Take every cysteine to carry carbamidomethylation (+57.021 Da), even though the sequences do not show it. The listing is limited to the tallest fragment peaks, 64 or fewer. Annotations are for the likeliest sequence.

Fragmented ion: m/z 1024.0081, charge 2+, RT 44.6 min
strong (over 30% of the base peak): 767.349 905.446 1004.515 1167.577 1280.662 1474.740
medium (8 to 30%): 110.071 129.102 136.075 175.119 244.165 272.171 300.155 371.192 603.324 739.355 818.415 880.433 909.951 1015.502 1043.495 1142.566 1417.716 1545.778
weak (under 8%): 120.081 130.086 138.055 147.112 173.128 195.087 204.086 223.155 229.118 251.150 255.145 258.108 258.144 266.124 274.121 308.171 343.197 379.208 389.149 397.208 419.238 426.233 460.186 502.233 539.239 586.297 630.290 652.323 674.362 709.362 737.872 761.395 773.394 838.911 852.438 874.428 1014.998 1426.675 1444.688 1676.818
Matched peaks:
175.119  y1
272.171  y2
419.238  y3
603.324  y5
674.362  y6
761.395  y7
818.415  y8
905.446  y9
1004.515  y10
1167.577  y11
1280.662  y12
1417.716  y13
709.362  y13++
1474.740  y14
737.872  y14++
1545.778  y15
773.394  y15++
1676.818  y16
838.911  y16++
874.428  y17++
909.951  y18++
229.118  b2
300.155  b3
371.192  b4
502.233  b5
630.290  b7
767.349  b8
880.433  b9
1043.495  b10
1142.566  b11
1444.688  b15
255.145  y2-NH3
586.297  y5-NH3
1426.675  b15-H2O
343.197  a4
739.355  a8
852.438  a9
1015.502  a10
1014.998  prec-H2O++
195.087  int. GH
223.155  int. HI-CO
251.150  int. HI
258.108  int. DAA
266.124  int. AGH
274.121  int. AAM
308.171  int. GHI
379.208  int. AGHI
389.149  int. DAAM
110.071  imm H
120.081  imm F
136.075  imm Y
Shortlist:
1. LDAAMAGHIYVSGSAPSFPR (99%)
Modified residues: none
Formula: C91H139N25O27S
Calculated mass: 2045.9993 Da
Precursor mass error: +1.1 ppm
Share of listed intensity explained: 90%
Neutral mass: 2046.002 Da

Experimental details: Proteins were cut into peptides with trypsin. The data come from Q Exactive HF-X.